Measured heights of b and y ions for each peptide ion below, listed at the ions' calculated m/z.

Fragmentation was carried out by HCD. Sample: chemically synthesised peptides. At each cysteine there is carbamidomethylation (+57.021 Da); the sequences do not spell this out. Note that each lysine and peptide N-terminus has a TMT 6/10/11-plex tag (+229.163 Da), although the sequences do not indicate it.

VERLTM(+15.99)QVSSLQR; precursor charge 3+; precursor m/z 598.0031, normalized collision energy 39
[175.1190, 999] [y1]
[303.1775, 114] [y2]
[307.6948, 340] [b3++]
[364.2368, 23] [b4++]
[414.7607, 68] [b5++]
[416.2616, 91] [y3]
[458.2812, 204] [b2]
[488.2784, 45] [b6++]
[503.2936, 250] [y4]
[552.3077, 159] [b7++]
[590.3256, 795] [y5]
[601.8419, 68] [b8++]
[614.3823, 91] [b3]
[645.3579, 159] [b9++]
[667.8641, 23] [y11++]
[688.8739, 182] [b10++]
[689.3940, 500] [y6]
[745.4160, 114] [b11++]
[809.4452, 45] [b12++]
[817.4526, 318] [y7]

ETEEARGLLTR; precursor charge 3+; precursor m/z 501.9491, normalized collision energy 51
[175.1190, 999] [y1]
[276.1666, 190] [y2]
[359.2128, 569] [b1]
[389.2507, 220] [y3]
[393.7509, 130] [y7++]
[458.2722, 20] [y8++]
[460.2605, 470] [b2]
[473.2456, 190] [b6++]
[501.7563, 110] [b7++]
[502.3347, 90] [y4]
[522.7935, 20] [y9++]
[558.2983, 20] [b8++]
[559.3562, 440] [y5]
[573.3173, 20] [y10++]
[589.3031, 549] [b3]
[718.3456, 340] [b4]
[789.3828, 100] [b5]
[945.4839, 10] [b6]
[1044.5796, 30] [y9]

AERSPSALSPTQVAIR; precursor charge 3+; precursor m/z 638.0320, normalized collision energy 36
[175.1190, 649] [y1]
[288.2030, 50] [y2]
[293.6791, 430] [b3++]
[301.2073, 50] [b1]
[337.1952, 220] [b4++]
[359.2401, 110] [y3]
[392.7374, 230] [y7++]
[429.2375, 150] [b6++]
[430.2499, 90] [b2]
[436.2534, 60] [y8++]
[458.3085, 130] [y4]
[464.7561, 260] [b7++]
[521.2982, 330] [b8++]
[564.8141, 639] [b9++]
[586.3671, 200] [y5]
[613.3406, 40] [b10++]
[620.3564, 10] [y12++]
[663.8724, 300] [y13++]
[673.3831, 20] [b4]
[687.4148, 270] [y6]
[727.8937, 859] [b12++]
[741.9230, 120] [y14++]
[777.4279, 350] [b13++]
[784.4676, 999] [y7]
[806.4443, 40] [y15++]
[812.9464, 460] [b14++]
[857.4678, 40] [b6]
[869.4885, 190] [b15++]
[871.4996, 709] [y8]
[928.5049, 90] [b7]
[984.5837, 240] [y9]
[1041.5890, 90] [b8]
[1055.6207, 140] [y10]
[1128.6211, 130] [b9]
[1142.6528, 70] [y11]
[1239.7056, 310] [y12]
[1326.7214, 130] [b11]

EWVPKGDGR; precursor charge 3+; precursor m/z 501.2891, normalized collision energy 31
[175.1190, 30] [y1]
[232.1404, 639] [y2]
[359.2128, 50] [b1]
[429.7534, 50] [y6++]
[479.2876, 80] [y7++]
[545.2921, 70] [b2]
[549.8392, 40] [b5++]
[572.3273, 60] [y8++]
[578.3500, 10] [b6++]
[635.8635, 999] [b7++]
[644.3605, 80] [b3]
[664.3741, 60] [b8++]
[858.4995, 20] [y6]

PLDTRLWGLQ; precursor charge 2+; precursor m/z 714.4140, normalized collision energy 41
[147.0764, 250] [y1]
[159.0946, 230] [W immonium]
[260.1605, 50] [y2]
[317.1819, 10] [y3]
[327.2230, 20] [b1]
[406.7450, 100] [b5++]
[440.3070, 100] [b2]
[463.2870, 10] [b6++]
[503.2613, 40] [y4]
[555.3340, 549] [b3]
[556.3267, 90] [b7++]
[584.8375, 80] [b8++]
[616.3453, 20] [y5]
[656.3817, 80] [b4]
[772.4464, 40] [y6]
[873.4941, 999] [y7]
[988.5211, 40] [y8]
[1101.6051, 40] [y9]
[1168.6676, 20] [b8]

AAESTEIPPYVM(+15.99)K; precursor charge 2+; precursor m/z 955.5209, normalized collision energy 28
[301.2073, 70] [b1]
[372.2444, 70] [b2]
[376.2757, 90] [y1]
[490.2778, 30] [y6++]
[501.2870, 150] [b3]
[523.3112, 60] [y2]
[588.3190, 70] [b4]
[622.3796, 30] [y3]
[689.3668, 60] [b5]
[818.4093, 440] [b6]
[882.4957, 40] [y5]
[931.4934, 999] [b7]
[979.5484, 659] [y6]
[1092.6324, 50] [y7]
[1221.6750, 20] [y8]
[1322.7228, 10] [y9]
[1409.7548, 10] [y10]

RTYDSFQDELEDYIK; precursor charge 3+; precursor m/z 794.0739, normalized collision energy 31
[325.6948, 10] [b3++]
[376.2757, 679] [y1]
[383.2083, 430] [b4++]
[386.2713, 20] [b1]
[426.7243, 40] [b5++]
[489.3598, 490] [y2]
[500.2585, 50] [b6++]
[564.2878, 210] [b7++]
[621.8013, 999] [b8++]
[650.3823, 20] [b3]
[652.4232, 519] [y3]
[686.3226, 959] [b9++]
[742.8646, 470] [b10++]
[765.4092, 120] [b4]
[767.4501, 579] [y4]
[807.3859, 529] [b11++]
[852.4413, 30] [b5]
[864.8994, 949] [b12++]
[896.4927, 569] [y5]
[946.4310, 280] [b13++]
[999.5097, 60] [b6]
[1002.9730, 110] [b14++]
[1009.5767, 200] [y6]
[1127.5682, 60] [b7]
[1138.6193, 180] [y7]
[1242.5952, 80] [b8]
[1253.6462, 90] [y8]
[1371.6378, 100] [b9]
[1381.7048, 10] [y9]
[1484.7219, 30] [b10]
[1613.7645, 10] [b11]
[1615.8053, 70] [y11]
[1728.7914, 30] [b12]

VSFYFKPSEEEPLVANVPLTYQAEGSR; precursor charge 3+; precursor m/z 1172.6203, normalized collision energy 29
[175.1190, 30] [y1]
[319.1725, 80] [y3]
[329.2386, 140] [b1]
[416.2707, 40] [b2]
[448.2150, 20] [y4]
[519.2521, 30] [y5]
[561.2829, 60] [y10++]
[563.3391, 50] [b3]
[610.8171, 10] [y11++]
[615.8680, 190] [b6++]
[647.3107, 40] [y6]
[664.3943, 10] [b7++]
[707.9104, 20] [b8++]
[726.4024, 50] [b4]
[772.4317, 130] [b9++]
[810.3741, 50] [y7]
[836.9530, 200] [b10++]
[857.9598, 40] [y16++]
[873.4708, 50] [b5]
[901.4743, 589] [b11++]
[911.4218, 70] [y8]
[950.0007, 160] [b12++]
[1006.5427, 440] [b13++]
[1024.5059, 30] [y9]
[1056.0769, 460] [b14++]
[1091.5955, 320] [b15++]
[1121.5586, 999] [y10]
[1143.5660, 10] [y21++]
[1148.6169, 400] [b16++]
[1198.1511, 480] [b17++]
[1220.6270, 110] [y11]
[1230.7288, 110] [b6]
[1303.2195, 20] [b19++]
[1334.6699, 190] [y12]
[1353.7434, 10] [b20++]
[1405.7070, 340] [y13]
[1504.7754, 110] [y14]
[1594.3110, 60] [y26++]
[1617.8595, 30] [y15]
[1714.9122, 180] [y16]
[1801.9413, 70] [b11]
[1843.9548, 30] [y17]
[1972.9974, 20] [y18]

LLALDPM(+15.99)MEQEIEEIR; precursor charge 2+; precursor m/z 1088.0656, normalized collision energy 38
[175.1190, 320] [y1]
[288.2030, 370] [y2]
[343.2543, 999] [b1]
[417.2456, 150] [y3]
[456.3383, 719] [b2]
[527.3754, 669] [b3]
[546.2882, 50] [y4]
[640.4595, 200] [b4]
[659.3723, 140] [y5]
[755.4865, 829] [b5]
[788.4149, 30] [y6]
[852.5392, 20] [b6]
[916.4734, 120] [y7]
[999.5746, 20] [b7]
[1045.5160, 30] [y8]
[1176.5565, 60] [y9]
[1420.6447, 20] [y11]

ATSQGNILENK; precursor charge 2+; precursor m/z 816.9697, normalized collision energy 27
[301.2073, 629] [b1]
[376.2757, 470] [y1]
[402.2550, 410] [b2]
[489.2870, 250] [b3]
[490.3187, 999] [y2]
[617.3456, 340] [b4]
[619.3613, 519] [y3]
[674.3671, 170] [b5]
[732.4453, 609] [y4]
[788.4100, 360] [b6]
[845.5294, 160] [y5]
[901.4941, 370] [b7]
[959.5723, 130] [y6]
[1014.5781, 280] [b8]
[1016.5938, 350] [y7]
[1143.6207, 480] [b9]
[1144.6523, 320] [y8]
[1231.6843, 230] [y9]
[1257.6637, 120] [b10]
[1332.7321, 320] [y10]